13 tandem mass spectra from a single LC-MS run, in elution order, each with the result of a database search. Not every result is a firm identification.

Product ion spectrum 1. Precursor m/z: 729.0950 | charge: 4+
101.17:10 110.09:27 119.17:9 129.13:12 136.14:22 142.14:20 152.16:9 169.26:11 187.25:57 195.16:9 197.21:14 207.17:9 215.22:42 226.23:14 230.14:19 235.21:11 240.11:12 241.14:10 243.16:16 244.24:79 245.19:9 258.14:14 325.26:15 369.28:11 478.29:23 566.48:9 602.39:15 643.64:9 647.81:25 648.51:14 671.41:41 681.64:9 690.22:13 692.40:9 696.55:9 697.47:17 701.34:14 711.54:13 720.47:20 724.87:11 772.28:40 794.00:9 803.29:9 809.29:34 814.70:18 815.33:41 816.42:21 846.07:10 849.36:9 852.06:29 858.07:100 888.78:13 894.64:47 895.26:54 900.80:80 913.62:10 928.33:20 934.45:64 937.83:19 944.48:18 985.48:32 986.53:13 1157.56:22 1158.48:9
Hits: {"LTQEQMDNFRQEVHGN[+0.9840]GLSSYPHPK": 0.85, "another sequence or form": 0.15}
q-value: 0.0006
Order not shown by the fragments: E4-Q5, M6-D7, N8-Q11, H14-N16, G17-L18, S19-Y21, P22-H23, P24-K25
Annotation: 858.07 is y22(3+); 900.80 is y23(3+); 244.24 is y2; 934.45 is y24(3+); 187.25 is a2; 215.22 is b2; 815.33 is y7; 772.28 is y20(3+); 985.48 is y9; 110.09 is imm(H); 647.81 is y12(2+); 478.29 is y4; 136.14 is imm(Y); 1157.56 is y11 or y20(2+); 816.42 is y7 M+1; 928.33 is y8 or y24-H2O(3+); 697.47 is y13(2+); 325.26 is b3-H2O; 197.21 is b2-H2O; 226.23 is y2-H2O; 986.53 is y9 M+1; 690.22 is y18(3+); 129.13 is y1-H2O; 724.87 is parent-H2O(4+); 696.55 is b11(2+)

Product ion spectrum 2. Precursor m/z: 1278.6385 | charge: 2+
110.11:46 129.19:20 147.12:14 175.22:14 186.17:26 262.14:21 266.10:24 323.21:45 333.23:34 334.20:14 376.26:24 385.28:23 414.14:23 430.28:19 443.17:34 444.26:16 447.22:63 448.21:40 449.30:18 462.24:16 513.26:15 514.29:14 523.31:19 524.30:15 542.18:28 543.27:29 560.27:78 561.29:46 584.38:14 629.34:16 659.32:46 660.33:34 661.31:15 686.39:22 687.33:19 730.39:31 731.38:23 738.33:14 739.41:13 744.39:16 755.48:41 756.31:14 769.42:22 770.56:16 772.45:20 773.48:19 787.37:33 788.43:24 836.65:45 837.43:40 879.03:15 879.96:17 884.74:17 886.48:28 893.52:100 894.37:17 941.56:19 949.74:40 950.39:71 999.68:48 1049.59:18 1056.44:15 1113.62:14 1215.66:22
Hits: {"HK[+57.0215]AEYTPHVDTGDYIIVLNADK": 0.60, "H[+57.0215]KAEYTPHVDTGDYIIVLNADK": 0.15, "another sequence or form": 0.25}
Annotation for the leading candidate: 560.27 is y5; 447.22 is y4; 659.32 is y6; 323.21 is b2; 836.65 is b14(2+) or y15(2+); 949.74 is b16(2+); 333.23 is y3; 787.37 is b6; 543.27 is y5-NH3; 376.26 is b3-H2O; 686.39 is b5; 769.42 is b6-H2O; 262.14 is y2; 772.45 is y7; 129.19 is y1-H2O; 430.28 is y4-NH3; 523.31 is b4; 147.12 is y1

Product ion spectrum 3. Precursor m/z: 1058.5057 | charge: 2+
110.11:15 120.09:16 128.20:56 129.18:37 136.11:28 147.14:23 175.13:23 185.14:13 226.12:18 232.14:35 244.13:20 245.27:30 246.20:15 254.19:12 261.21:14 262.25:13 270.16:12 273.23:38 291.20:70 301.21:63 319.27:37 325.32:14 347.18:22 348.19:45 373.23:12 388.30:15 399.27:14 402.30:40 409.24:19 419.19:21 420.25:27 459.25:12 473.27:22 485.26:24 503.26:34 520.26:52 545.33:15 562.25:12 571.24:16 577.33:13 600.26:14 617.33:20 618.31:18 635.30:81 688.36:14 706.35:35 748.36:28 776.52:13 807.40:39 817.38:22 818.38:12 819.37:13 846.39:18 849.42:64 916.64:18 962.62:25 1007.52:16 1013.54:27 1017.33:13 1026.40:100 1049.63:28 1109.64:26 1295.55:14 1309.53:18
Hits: {"[+42.0106]-LYTTNADGEFITIDTASNK": 0.85, "another sequence or form": 0.15}
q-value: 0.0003
Order not shown by the fragments: L1-Y2, T4-A6, G8-E9, I13-D14
Annotation: 635.30 is y6 or b5; 291.20 is a2; 849.42 is y8; 301.21 is b2-H2O; 128.20 is a1; 520.26 is y5; 348.19 is y3; 319.27 is b2; 706.35 is b6; 503.26 is b4-H2O; 748.36 is y7; 136.11 is imm(Y); 1049.63 is parent-H2O(2+); 420.25 is b3; 1109.64 is y10; 962.62 is y9; 147.14 is y1; 419.19 is y4; 617.33 is b5-H2O or y6-H2O; 244.13 is y2-NH3; 1007.52 is b9; 120.09 is imm(F); 688.36 is b6-H2O; 261.21 is y2; 1295.55 is y12

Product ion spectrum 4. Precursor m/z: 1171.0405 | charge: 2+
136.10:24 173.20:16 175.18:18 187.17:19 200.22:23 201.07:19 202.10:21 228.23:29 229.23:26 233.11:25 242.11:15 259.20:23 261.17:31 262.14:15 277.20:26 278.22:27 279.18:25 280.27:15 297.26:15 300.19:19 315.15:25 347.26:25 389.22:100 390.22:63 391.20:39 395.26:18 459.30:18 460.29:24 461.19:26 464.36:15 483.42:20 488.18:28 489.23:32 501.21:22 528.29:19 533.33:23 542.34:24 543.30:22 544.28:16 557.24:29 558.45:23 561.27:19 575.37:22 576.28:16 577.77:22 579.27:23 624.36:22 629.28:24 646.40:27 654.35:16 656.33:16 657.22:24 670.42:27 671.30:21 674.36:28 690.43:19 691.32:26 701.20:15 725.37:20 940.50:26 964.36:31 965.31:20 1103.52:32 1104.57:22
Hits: {"YDANNIYLAAQ[+0.9840]YSQTYNATR": 0.70, "YDANN[+0.9840]IYLAAQYSQTYNATR": 0.15, "another sequence or form": 0.15}
Annotation for the leading candidate: 1103.52 is y9; 261.17 is b2-H2O; 674.36 is b6-NH3; 940.50 is y8; 691.32 is b6; 461.19 is y4; 347.26 is y3; 259.20 is y2-NH3; 1104.57 is y9 M+1; 624.36 is y5; 725.37 is y6; 561.27 is b5-NH3; 175.18 is y1; 464.36 is b4

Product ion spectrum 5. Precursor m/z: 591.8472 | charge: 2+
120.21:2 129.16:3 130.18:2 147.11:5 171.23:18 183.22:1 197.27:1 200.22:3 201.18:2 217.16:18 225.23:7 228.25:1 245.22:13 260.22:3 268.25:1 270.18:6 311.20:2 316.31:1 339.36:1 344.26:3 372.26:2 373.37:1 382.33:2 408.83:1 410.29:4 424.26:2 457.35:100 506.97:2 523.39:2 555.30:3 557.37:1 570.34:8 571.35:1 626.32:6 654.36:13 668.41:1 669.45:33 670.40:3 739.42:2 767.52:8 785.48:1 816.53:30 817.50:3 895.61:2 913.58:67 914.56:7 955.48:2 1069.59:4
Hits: {"IGVPFVD[-18.0106]GGVIK": 0.75, "another sequence or form": 0.25}
Annotation: 457.35 is y9(2+); 913.58 is y9; 669.45 is y7; 816.53 is y8; 171.23 is b2; 767.52 is b8; 570.34 is y6; 914.56 is y9 M+1; 270.18 is b3; 147.11 is y1; 1069.59 is y11; 670.40 is y7 M+1; 260.22 is y2; 817.50 is y8 M+1; 129.16 is y1-H2O; 506.97 is y10(2+); 739.42 is a8; 571.35 is y6 M+1

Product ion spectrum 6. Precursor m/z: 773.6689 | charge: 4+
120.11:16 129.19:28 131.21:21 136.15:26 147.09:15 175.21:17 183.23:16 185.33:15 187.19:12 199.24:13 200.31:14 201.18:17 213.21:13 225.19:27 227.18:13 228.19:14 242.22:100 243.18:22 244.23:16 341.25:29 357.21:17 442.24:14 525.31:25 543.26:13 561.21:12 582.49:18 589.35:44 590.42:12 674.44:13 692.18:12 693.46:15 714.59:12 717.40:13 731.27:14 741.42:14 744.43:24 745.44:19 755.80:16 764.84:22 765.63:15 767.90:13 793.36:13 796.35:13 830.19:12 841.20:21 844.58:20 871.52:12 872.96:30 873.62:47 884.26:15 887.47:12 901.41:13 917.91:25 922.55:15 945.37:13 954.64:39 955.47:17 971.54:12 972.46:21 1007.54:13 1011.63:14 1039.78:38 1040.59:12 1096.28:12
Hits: {"IQVTGSEGELGIYPGHAPLLTAIK[+57.0215]PGM[+15.9949]IR": 0.45, "IQVTGSEGELGIYPGH[+57.0215]APLLTAIKPGM[+15.9949]IR": 0.20, "another sequence or form": 0.35}
Annotation for the leading candidate: 242.22 is b2; 589.35 is y5; 954.64 is y17(2+); 1039.78 is y19(2+); 872.96 is y16(2+); 341.25 is b3; 225.19 is b2-NH3; 136.15 is imm(Y); 175.21 is y1; 442.24 is b4; 796.35 is y14(2+); 901.41 is b9; 793.36 is y22(3+); 692.18 is y12(2+); 1096.28 is y20(2+); 590.42 is y5 M+1; 887.47 is y7

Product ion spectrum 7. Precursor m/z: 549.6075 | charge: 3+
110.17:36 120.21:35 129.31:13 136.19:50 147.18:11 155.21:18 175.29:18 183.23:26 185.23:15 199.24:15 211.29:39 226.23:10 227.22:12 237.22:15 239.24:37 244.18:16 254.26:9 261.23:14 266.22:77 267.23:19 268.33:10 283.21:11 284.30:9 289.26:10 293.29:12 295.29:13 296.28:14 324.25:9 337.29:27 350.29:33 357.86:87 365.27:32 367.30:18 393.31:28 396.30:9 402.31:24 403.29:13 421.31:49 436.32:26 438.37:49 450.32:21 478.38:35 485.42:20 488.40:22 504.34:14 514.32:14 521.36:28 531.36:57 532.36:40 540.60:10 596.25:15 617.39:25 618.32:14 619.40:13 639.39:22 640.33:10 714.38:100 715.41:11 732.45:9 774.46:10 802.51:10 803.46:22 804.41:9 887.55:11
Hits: {"[+26.0157]-VLYEMDGVPEELAR": 0.90}
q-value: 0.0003
Order not shown by the fragments: V1-L2, M5-V8, E11-A13
Annotation: 714.38 is y6; 357.86 is y6(2+); 531.36 is b4; 136.19 is imm(Y); 211.29 is a2; 239.24 is b2; 617.39 is y5; 402.31 is b3; 488.40 is y4; 175.29 is y1; 715.41 is y6 M+1

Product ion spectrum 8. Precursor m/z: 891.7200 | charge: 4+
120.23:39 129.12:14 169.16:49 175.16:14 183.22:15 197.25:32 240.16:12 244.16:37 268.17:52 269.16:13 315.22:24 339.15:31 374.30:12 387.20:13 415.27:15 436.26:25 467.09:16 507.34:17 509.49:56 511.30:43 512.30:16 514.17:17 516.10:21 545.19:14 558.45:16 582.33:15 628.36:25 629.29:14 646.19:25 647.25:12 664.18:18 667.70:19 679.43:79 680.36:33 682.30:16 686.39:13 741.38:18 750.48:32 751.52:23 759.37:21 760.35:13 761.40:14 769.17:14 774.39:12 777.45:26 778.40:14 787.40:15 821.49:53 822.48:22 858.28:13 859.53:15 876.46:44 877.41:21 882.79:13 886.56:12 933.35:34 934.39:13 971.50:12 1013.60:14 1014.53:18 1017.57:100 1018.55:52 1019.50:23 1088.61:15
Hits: {"TN[+0.9840]SSSSVLVGPLFGSSGTGPVTVGNTAAPVAAPAPVAPK": 0.85, "another sequence or form": 0.15}
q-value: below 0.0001
Order not shown by the fragments: T1-V7, P11-A27, P29-V30, P35-V36, P38-K39
Annotation: 1017.57 is y11 or b22(2+); 679.43 is y7; 509.49 is y11(2+); 821.49 is y9; 876.46 is b9; 511.30 is y5; 120.23 is imm(F); 244.16 is y2; 933.35 is b10; 680.36 is y7 M+1; 750.48 is y8; 777.45 is b8; 315.22 is y3; 822.48 is y9 M+1; 759.37 is b8-H2O; 877.41 is b9 M+1; 664.18 is b7; 512.30 is y5 M+1; 582.33 is y6; 1088.61 is y12; 778.40 is b8 M+1; 129.12 is y1-H2O; 934.39 is b10 M+1

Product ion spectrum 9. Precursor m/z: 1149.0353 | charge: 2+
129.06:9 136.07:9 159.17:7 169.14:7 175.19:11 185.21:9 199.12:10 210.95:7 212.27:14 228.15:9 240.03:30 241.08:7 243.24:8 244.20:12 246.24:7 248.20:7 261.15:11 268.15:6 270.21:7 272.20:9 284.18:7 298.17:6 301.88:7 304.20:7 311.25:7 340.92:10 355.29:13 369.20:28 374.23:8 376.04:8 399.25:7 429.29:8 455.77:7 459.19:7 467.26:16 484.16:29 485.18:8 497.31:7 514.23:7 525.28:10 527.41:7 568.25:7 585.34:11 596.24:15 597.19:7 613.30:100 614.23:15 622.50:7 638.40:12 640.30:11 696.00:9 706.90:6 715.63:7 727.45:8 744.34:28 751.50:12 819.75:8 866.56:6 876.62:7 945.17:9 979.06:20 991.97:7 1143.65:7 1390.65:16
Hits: {"[+26.0157]-VNEDEMYPGEAGIDIYNLTK": 0.90}
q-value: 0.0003
Order not shown by the fragments: V1-N2, P8-I13, Y16-L18, T19-K20
Annotation: 613.30 is b5; 240.03 is b2; 484.16 is b4; 744.34 is b6; 369.20 is b3; 1390.65 is y13; 467.26 is b4-NH3; 614.23 is b5 M+1; 596.24 is b5-NH3; 212.27 is a2; 638.40 is y5; 751.50 is y6; 585.34 is a5; 136.07 is imm(Y); 696.00 is y13(2+); 129.06 is y1-H2O; 485.18 is b4 M+1; 248.20 is y2; 597.19 is b5-NH3 M+1; 866.56 is y7

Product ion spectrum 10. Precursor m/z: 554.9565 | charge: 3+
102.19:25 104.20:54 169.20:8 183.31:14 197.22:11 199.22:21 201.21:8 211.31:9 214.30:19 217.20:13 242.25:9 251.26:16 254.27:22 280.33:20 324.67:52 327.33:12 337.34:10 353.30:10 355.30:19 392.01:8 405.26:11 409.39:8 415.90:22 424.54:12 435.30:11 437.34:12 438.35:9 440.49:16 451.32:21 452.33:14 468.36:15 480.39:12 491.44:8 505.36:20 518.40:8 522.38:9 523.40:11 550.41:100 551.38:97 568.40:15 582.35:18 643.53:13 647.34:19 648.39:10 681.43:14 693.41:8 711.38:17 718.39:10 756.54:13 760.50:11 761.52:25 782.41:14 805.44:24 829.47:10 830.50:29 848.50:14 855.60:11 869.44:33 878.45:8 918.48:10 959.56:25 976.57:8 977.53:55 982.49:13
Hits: {"VNPGSIILSAEMM[+31.9898]LR": 0.85, "another sequence or form": 0.15}
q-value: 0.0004
Order not shown by the fragments: V1-N2, P3-I6, M13-R15
Annotation: 550.41 is b6-H2O; 104.20 is imm(M); 869.44 is y7; 451.32 is y3; 214.30 is b2; 582.35 is y4; 711.38 is y5; 568.40 is b6; 782.41 is y6; 681.43 is b7; 982.49 is y8; 435.30 is y7(2+); 693.41 is y5-H2O

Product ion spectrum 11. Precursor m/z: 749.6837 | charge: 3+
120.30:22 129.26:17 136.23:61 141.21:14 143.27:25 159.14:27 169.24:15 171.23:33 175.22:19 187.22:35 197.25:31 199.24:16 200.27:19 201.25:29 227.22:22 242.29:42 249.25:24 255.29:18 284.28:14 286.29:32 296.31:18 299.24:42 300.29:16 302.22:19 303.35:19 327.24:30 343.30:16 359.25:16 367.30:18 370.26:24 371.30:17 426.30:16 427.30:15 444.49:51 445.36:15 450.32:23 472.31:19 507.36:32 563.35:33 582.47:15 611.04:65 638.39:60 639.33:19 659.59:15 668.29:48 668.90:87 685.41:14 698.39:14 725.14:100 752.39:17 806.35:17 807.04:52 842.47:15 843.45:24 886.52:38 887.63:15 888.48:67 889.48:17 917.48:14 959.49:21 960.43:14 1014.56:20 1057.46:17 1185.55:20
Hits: {"GEDGLYYLN[+0.9840]GGFAHIMGFAGR picked at isotope +1": 0.90}
Order not shown by the fragments: G1-E2, G11-F12, H14-I15, F18-G20
Annotation: 725.14 is y14(2+); 888.48 is y8; 611.04 is y12(2+); 136.23 is imm(Y); 638.39 is y6; 668.29 is y13(2+); 187.22 is b2; 507.36 is y5; 159.14 is a2; 450.32 is y4; 120.30 is imm(F); 959.49 is y9; 302.22 is b3; 175.22 is y1; 472.31 is b5; 639.33 is y6 M+1; 806.35 is y15(2+); 889.48 is y8 M+1; 359.25 is b4; 582.47 is y11(2+); 960.43 is y9 M+1

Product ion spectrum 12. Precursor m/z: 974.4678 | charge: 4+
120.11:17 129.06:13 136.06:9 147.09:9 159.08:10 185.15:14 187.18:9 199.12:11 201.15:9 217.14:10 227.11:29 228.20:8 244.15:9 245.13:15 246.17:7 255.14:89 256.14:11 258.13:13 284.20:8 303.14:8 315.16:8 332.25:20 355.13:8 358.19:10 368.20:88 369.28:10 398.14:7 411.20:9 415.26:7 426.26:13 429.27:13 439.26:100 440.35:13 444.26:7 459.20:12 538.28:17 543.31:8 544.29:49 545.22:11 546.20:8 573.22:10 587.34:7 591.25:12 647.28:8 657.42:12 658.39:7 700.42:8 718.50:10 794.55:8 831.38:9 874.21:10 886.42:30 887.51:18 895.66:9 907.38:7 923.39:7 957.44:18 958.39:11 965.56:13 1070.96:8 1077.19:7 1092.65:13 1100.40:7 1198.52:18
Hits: {"[+26.0157]-IDIAVEGADAFFPEIDRDVFQVDYTM[+15.9949]THLPDGQK": 0.40, "another sequence or form": 0.60}
Annotation: 439.26 is b4; 255.14 is b2; 368.20 is b3; 544.29 is y5; 227.11 is a2; 332.25 is y3; 538.28 is b5; 120.11 is imm(F); 429.27 is y4-H2O; 440.35 is b4 M+1; 258.13 is y2-NH3; 657.42 is y6; 545.22 is y5 M+1; 369.28 is b3 M+1; 874.21 is y22(3+); 147.09 is y1; 136.06 is imm(Y); 794.55 is y7; 315.16 is y3-NH3; 923.39 is y23(3+); 1077.19 is y28(3+); 658.39 is y6 M+1

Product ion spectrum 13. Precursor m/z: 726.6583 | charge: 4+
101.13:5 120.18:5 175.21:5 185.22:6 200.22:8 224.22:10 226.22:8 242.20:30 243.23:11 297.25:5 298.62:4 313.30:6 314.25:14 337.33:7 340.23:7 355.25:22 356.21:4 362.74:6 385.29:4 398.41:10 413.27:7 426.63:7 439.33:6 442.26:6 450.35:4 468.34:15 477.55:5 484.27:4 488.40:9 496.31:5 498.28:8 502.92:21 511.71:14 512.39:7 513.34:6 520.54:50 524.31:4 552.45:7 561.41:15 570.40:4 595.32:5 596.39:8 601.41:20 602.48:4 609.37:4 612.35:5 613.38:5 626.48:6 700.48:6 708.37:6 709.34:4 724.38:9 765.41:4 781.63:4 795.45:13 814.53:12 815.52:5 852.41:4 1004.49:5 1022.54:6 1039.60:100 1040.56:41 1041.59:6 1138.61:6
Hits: {"[+43.0058]-AQILQQAGTSVLAQANQVPQNVLSLLR": 0.25, "another sequence or form": 0.75}
Annotation: 1039.60 is y9; 520.54 is y9(2+); 1040.56 is y9 M+1; 601.41 is y5; 814.53 is y7; 488.40 is y4; 708.37 is b6-NH3; 1138.61 is y10; 700.48 is y6; 175.21 is y1; 815.52 is y7 M+1; 602.48 is y5 M+1

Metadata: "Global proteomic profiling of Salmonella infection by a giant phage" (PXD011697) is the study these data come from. The sample derives from Salmonella phage SPN3US. Digestion of the proteins employed trypsin. These spectra were measured on Orbitrap Fusion Lumos. The fragment scans are low resolution (about ±0.5 m/z).